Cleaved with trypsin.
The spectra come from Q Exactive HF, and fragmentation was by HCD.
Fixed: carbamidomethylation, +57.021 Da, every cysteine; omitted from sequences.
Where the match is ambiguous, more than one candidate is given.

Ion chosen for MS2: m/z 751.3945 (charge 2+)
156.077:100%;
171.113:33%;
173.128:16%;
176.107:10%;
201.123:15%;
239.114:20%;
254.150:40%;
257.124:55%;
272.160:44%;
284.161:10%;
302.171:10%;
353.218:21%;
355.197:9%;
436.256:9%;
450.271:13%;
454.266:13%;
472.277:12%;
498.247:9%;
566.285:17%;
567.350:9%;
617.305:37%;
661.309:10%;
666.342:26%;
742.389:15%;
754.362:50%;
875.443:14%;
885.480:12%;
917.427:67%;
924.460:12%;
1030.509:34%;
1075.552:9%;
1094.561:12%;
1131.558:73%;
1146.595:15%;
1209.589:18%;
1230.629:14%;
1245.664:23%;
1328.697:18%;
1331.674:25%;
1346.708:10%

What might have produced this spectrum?
AVTVTLYHGGFVTH
Reliability: almost certain, 99%

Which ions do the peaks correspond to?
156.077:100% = y1;
171.113:33% = b2;
173.128:16% = internal VT-CO;
176.107:10% = ?;
201.123:15% = internal VT;
239.114:20% = y2-H2O;
254.150:40% = b3-H2O;
257.124:55% = y2;
272.160:44% = b3;
284.161:10% = internal TVT-H2O;
302.171:10% = internal TVT;
353.218:21% = b4-H2O;
355.197:9% = ?;
436.256:9% = ?;
450.271:13% = ?;
454.266:13% = b5-H2O;
472.277:12% = b5;
498.247:9% = ?;
566.285:17% = y10(2+);
567.350:9% = b6-H2O;
617.305:37% = y6;
661.309:10% = ?;
666.342:26% = y12(2+);
742.389:15% = precursor-H2O(2+);
754.362:50% = y7;
875.443:14% = ?;
885.480:12% = b8;
917.427:67% = y8;
924.460:12% = ?;
1030.509:34% = y9;
1075.552:9% = ?;
1094.561:12% = ?;
1131.558:73% = y10;
1146.595:15% = b11;
1209.589:18% = ?;
1230.629:14% = y11;
1245.664:23% = b12;
1328.697:18% = b13-H2O;
1331.674:25% = y12;
1346.708:10% = b13

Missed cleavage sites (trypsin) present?
The peptide contains none.

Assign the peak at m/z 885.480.
The peak at m/z 885.480 is assigned to b8, which represents the first 8 residues (AVTVTLYH), charge 1+.

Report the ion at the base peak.
The ion at m/z 156.077 is y1, corresponding to the last residue (H), charge 1+.

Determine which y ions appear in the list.
y1, y2, y6, y7, y8, y9, y10, y11 and y12.